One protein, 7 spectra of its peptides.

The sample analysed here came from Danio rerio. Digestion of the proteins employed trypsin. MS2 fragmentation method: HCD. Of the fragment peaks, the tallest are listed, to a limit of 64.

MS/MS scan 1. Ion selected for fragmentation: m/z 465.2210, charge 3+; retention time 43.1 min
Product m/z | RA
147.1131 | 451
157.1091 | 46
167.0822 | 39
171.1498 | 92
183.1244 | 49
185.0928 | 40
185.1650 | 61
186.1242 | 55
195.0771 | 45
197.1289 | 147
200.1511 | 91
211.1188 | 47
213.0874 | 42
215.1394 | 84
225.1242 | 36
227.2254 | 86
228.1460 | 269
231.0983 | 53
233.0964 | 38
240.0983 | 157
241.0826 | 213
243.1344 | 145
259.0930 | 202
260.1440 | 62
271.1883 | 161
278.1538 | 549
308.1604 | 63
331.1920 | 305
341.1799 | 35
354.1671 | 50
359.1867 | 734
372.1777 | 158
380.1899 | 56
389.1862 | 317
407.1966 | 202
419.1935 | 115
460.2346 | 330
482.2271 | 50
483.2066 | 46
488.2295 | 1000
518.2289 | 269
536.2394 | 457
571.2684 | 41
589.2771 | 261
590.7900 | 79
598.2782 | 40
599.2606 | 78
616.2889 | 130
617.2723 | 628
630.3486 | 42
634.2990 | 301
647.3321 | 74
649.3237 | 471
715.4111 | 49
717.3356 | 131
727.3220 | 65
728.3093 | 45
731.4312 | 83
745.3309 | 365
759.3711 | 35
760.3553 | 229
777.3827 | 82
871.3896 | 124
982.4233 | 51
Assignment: RAMEQ[+0.9840]QLEEMK, almost certain, 98%
Labelled peaks: b4 = 488.23, b3 = 359.19, b5 = 617.27, y2 = 278.15, y5 = 649.32, y4 = 536.24, y1 = 147.11, b6 = 745.33, a4 = 460.23, y3-H2O = 389.19, a3 = 331.19, b2 = 228.15, y4-H2O = 518.23, a5 = 589.28, y6-NH3 = 760.36, int(EQ[+0.9840]-H2O) = 241.08, int(EQ[+0.9840]) = 259.09, y3 = 407.20, int(LEE) = 372.18, int(LE) = 243.13, a6 = 717.34, a2 = 200.15, int(LE-CO) = 215.14, y6 = 777.38, b5-H2O = 599.26, b6-H2O = 727.32, y2-H2O = 260.14, y6-H2O 2+ = 380.19, int(EQ[+0.9840]-CO) = 231.10, int(LEE-H2O) = 354.17, b2-NH3 = 211.12, b6-NH3 = 728.31, int(LE-H2O) = 225.12, y6-H2O = 759.37, b3-H2O = 341.18

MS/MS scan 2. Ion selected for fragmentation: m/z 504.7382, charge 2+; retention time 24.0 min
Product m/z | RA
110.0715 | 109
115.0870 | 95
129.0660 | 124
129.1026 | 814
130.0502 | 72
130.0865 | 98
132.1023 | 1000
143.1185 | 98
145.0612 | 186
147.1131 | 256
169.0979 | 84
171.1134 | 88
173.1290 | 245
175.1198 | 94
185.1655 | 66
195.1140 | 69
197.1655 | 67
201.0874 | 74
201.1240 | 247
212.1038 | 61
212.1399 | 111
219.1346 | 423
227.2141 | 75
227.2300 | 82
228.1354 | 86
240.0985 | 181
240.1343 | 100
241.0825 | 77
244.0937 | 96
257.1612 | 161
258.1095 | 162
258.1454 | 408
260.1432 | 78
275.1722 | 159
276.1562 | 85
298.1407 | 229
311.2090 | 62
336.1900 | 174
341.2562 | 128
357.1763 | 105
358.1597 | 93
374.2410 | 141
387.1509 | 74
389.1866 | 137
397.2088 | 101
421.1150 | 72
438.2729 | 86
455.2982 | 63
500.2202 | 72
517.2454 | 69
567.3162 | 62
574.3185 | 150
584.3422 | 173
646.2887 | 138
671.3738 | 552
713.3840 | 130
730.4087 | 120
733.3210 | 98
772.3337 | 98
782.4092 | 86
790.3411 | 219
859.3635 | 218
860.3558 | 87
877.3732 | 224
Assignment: KMEQESGSL, almost certain, 99%
Labelled peaks: y1 = 132.10, y2 = 219.13, y3-H2O = 258.15, y2-H2O = 201.12, b8 = 877.37, b7 = 790.34, b8-H2O = 859.36, b5 = 646.29, b3 = 389.19, b6 = 733.32, b7-H2O = 772.33, b6-H2O 2+ = 358.16, b8-NH3 = 860.36, y3 = 276.16, b2 = 260.14, int(EQE) = 387.15, b4-NH3 = 500.22, b4 = 517.25

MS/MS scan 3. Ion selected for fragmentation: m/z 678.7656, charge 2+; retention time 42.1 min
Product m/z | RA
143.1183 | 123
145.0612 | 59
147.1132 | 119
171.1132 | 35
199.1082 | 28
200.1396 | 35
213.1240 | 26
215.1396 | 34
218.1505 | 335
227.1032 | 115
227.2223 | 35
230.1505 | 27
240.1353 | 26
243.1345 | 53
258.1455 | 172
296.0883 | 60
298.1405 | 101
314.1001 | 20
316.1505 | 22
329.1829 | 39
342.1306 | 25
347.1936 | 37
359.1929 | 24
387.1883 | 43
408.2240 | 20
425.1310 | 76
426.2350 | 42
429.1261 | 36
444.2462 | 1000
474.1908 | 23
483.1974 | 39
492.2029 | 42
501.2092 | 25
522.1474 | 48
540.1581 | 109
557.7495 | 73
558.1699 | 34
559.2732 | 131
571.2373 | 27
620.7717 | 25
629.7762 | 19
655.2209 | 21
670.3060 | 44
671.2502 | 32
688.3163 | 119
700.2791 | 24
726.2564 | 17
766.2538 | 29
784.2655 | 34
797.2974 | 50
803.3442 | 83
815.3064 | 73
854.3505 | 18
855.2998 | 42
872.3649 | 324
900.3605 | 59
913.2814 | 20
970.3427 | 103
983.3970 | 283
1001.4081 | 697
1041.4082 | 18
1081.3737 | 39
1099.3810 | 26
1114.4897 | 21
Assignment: SGIES[+79.9663]DEDPEAK, almost certain, 99%
Labelled peaks: y4 = 444.25, y9-H3PO4 = 1001.41, y2 = 218.15, y8-H3PO4 = 872.36, b3 = 258.15, y5 = 559.27, int(GI-CO) = 143.12, y1 = 147.11, y6 = 688.32, int(PE) = 227.10, y8 = 970.34, int(PEA) = 298.14, y7 = 803.34, b8-H3PO4 = 815.31, y10-H3PO4 2+ = 557.75, b2 = 145.06, int(IE) = 243.13, y6-H2O = 670.31, b4 = 387.19, y4-H2O = 426.24, y9-H2O = 1081.37, y3-H2O = 329.18, y3 = 347.19, int(GI) = 171.11, y2-H2O = 200.14, int(IE-CO) = 215.14, int(PE-CO) = 199.11, a3 = 230.15, b6-H3PO4 = 571.24, y9 = 1099.38, b3-H2O = 240.14, int(EDP) = 342.13, y9-H3PO4 2+ = 501.21, a4 = 359.19, b7-H3PO4 = 700.28, y10-H3PO4 = 1114.49, b8 = 913.28, parent-H3PO4 2+ = 629.78, b10-H3PO4 = 1041.41

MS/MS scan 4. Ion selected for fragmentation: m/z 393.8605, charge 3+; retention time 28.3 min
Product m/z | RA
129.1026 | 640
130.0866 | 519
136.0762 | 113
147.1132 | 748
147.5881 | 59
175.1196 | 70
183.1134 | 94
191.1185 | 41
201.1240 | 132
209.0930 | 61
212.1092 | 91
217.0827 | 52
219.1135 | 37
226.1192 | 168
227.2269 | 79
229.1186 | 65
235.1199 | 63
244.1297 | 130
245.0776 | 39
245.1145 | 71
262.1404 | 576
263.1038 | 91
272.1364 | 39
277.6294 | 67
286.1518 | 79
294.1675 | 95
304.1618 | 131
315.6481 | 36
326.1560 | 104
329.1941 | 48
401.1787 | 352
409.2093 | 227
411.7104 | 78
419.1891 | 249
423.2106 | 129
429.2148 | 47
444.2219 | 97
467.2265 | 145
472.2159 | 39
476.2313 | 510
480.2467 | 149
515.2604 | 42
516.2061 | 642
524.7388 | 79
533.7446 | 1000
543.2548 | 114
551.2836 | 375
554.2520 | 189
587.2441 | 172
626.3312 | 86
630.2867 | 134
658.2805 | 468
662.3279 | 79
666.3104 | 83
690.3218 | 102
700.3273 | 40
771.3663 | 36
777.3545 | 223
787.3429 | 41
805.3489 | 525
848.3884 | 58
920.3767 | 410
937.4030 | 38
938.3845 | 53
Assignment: LDERN[+0.9840]AAFDK, almost certain, 99%
Labelled peaks: y9 2+ = 533.74, y1 = 147.11, int(DERN[+0.9840]) = 516.21, y1-H2O = 129.10, y2 = 262.14, y1-NH3 = 130.09, y8 2+ = 476.23, y5 = 551.28, int(DER) = 401.18, y3 = 409.21, y4 = 480.25, y8-H2O 2+ = 467.23, a2 = 201.12, y2-H2O = 244.13, int(FD) = 263.10, y6 = 666.31, int(ER) = 286.15, y9-H2O 2+ = 524.74, y7 2+ = 411.71, y2-NH3 = 245.11, b2 = 229.12, int(DE-CO) = 217.08, int(AF-CO) = 191.12, b6 = 700.33, int(ERN[+0.9840]A) = 472.22, int(RN[+0.9840]) = 272.14, int(DE) = 245.08, int(AF) = 219.11, b7 = 771.37

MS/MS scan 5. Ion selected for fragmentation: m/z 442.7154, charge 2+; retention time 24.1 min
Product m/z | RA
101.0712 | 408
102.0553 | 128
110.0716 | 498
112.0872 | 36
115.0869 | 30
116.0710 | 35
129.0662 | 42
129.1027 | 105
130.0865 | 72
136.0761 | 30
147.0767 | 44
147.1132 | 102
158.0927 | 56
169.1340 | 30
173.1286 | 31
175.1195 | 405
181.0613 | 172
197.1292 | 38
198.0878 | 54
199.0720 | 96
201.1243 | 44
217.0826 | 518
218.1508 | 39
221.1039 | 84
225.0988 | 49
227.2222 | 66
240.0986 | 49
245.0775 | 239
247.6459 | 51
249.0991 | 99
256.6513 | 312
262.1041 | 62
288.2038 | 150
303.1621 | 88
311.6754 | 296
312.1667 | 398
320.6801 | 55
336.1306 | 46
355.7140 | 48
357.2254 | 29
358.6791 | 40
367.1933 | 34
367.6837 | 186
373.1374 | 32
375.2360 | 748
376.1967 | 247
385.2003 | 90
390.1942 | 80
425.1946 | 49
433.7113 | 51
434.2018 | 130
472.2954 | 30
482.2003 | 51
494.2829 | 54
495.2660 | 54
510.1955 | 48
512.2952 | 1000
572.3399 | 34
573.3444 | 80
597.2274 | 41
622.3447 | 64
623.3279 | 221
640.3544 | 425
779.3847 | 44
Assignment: DEQHSLR, almost certain, 99%
Labelled peaks: y4 = 512.30, y3 = 375.24, a2 = 217.08, imm(H) = 110.07, y5 = 640.35, imm(Q) = 101.07, y1 = 175.12, y5-NH3 2+ = 312.17, y4 2+ = 256.65, y5-H2O 2+ = 311.68, y6-H2O 2+ = 376.20, b2 = 245.08, y5-NH3 = 623.33, y2 = 288.20, parent-NH3 2+ = 434.20, imm(E) = 102.06, y6 2+ = 385.20, y5-H2O = 622.34, y1-NH3 = 158.09, y5 2+ = 320.68, y4-NH3 = 495.27, y4-H2O = 494.28, a4 = 482.20, y4-H2O 2+ = 247.65, parent-H2O 2+ = 433.71, int(HS) = 225.10, b4 = 510.20, int(SL) = 201.12, b5 = 597.23, imm(R-NH3) = 112.09, b3 = 373.14, int(SL-CO) = 173.13, y3-H2O = 357.23

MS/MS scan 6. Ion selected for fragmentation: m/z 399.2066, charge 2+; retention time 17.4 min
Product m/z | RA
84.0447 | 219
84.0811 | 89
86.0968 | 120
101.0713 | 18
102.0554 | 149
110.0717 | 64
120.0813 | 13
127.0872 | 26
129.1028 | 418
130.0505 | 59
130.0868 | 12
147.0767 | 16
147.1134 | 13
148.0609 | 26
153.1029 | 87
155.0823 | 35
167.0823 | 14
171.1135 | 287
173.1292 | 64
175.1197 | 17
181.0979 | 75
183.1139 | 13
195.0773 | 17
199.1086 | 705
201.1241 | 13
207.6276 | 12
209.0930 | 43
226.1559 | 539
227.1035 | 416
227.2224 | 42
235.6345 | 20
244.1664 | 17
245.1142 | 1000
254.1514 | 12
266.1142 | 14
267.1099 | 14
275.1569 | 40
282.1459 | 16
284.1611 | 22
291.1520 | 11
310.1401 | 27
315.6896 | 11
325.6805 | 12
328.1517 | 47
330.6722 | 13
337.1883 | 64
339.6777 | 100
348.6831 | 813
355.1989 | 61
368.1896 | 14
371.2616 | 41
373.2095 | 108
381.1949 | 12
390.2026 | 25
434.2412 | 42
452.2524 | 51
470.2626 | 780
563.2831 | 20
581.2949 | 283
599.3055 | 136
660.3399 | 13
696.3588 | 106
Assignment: TPEPKPE, almost certain, 99%
Labelled peaks: y2 = 245.11, y6 2+ = 348.68, y4 = 470.26, b2 = 199.11, int(PK) = 226.16, y2-H2O = 227.10, a2 = 171.11, y5-H2O = 581.29, imm(E-H2O) = 84.04, imm(E) = 102.06, y5 = 599.31, y3 = 373.21, y6 = 696.36, y6-H2O 2+ = 339.68, imm(K-NH3) = 84.08, b2-H2O = 181.10, y3-H2O = 355.20, y1-H2O = 130.05, y4-H2O = 452.25, b3 = 328.15, b3-H2O = 310.14, y1 = 148.06, parent-H2O 2+ = 390.20, y4 2+ = 235.63, b6 2+ = 325.68, y5-H2O 2+ = 291.15

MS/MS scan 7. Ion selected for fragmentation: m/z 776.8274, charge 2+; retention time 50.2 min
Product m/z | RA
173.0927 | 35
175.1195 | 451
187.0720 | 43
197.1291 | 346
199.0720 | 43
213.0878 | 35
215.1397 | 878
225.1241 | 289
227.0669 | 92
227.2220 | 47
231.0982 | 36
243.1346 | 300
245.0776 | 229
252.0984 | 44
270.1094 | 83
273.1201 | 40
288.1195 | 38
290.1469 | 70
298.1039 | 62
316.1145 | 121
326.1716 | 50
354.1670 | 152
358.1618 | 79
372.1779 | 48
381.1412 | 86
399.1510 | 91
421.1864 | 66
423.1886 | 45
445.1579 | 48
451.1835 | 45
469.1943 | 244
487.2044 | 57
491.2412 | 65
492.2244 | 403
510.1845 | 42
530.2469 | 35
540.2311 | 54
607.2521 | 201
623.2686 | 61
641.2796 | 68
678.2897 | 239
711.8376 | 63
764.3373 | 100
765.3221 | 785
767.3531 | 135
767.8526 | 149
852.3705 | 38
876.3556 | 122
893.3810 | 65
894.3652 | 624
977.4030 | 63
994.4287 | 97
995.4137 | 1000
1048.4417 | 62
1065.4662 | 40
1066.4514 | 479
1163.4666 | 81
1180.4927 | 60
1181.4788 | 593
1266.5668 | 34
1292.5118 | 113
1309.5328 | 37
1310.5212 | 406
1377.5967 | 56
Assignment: ELEDATESADAMN[+0.9840]R, almost certain, 99%
Labelled peaks: y9 = 995.41, a2 = 215.14, y7 = 765.32, y8 = 894.37, y11 = 1181.48, y10 = 1066.45, y1 = 175.12, y12 = 1310.52, y4 = 492.22, b2 = 243.13, b2-H2O = 225.12, b4-H2O = 469.19, y6 = 678.29, int(ED) = 245.08, y5 = 607.25, b3-H2O = 354.17, y8-H2O = 876.36, int(EDA) = 316.11, y12-H2O = 1292.51, int(ED-H2O) = 227.07, int(DAT-H2O) = 270.11, y11-H2O = 1163.47, int(LED) = 358.16, y2 = 290.15, b6-H2O = 641.28, y3 = 421.19, y9-H2O = 977.40, int(EDA-H2O) = 298.10, y10-H2O = 1048.44, b4 = 487.20, b5-H2O = 540.23, b3 = 372.18, int(DA) = 187.07, y2-NH3 = 273.12, int(DAT) = 288.12, int(TE) = 231.10, int(TE-H2O) = 213.09, int(AT) = 173.09

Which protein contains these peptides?
Myosin-9 isoform X1 (myh9b, A0AC58J082).